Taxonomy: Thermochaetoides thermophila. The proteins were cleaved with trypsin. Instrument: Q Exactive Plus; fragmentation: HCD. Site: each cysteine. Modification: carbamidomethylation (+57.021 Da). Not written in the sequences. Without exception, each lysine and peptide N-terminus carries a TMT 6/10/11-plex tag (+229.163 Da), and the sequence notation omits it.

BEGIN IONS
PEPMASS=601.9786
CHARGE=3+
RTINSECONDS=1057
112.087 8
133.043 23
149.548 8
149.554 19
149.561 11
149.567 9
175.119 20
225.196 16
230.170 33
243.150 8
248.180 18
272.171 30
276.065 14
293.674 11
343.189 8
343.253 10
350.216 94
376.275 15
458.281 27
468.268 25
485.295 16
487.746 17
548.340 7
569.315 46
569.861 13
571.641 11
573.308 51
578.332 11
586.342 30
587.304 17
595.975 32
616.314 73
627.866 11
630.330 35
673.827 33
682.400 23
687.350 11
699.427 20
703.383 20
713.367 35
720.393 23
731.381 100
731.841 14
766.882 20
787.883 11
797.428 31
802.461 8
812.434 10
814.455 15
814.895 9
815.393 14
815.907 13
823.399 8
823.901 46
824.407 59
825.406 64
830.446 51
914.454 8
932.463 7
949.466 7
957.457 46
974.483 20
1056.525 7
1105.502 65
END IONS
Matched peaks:
y1 +R	175.119
y2 +P	272.171
y4 +GR	485.295
y4^2	243.150
y5 +T	586.342
y5^2	293.674
y6 +L	699.427
y6^2	350.216
y7 +D	814.455
y8 +C	974.483
y8^2	487.746
y11^2 +GTV	616.314
y12^2 +D	673.827
b1 +L	343.253
b2 +D	458.281
b3 +D	573.308
b4 +G	630.330
b5 +T	731.381
b6 +V	830.446
b8 +CD	1105.502
b12^2	766.882
y4-NH3	468.268
y5-NH3	569.315
y6-NH3	682.400
y7-NH3	797.428
y8-NH3	957.457
y9-NH3	1056.525
b5-H2O	713.367
b6-H2O	812.434
a5	703.383
p-H2O^3	595.975
internal CD	276.065
imm. R-NH3	112.087
imm. C(cam)	133.043
whole tag	230.170
Possible peptides:
- LDDGTVCDLTGRPR (secure)
PTMs: only the fixed ones
Formula: C71[13C]4H127N22[15N]O26S
Calculated mass: 1802.9148 Da
Mass error: -0.5 ppm
Share of listed intensity explained: 70%
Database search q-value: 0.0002
Source protein: Endoplasmic reticulum lectin (CTHT_0000800, G0RYW4)
Taxon: Chaetomium thermophilum
Residues whose order the peaks leave open: G11-R12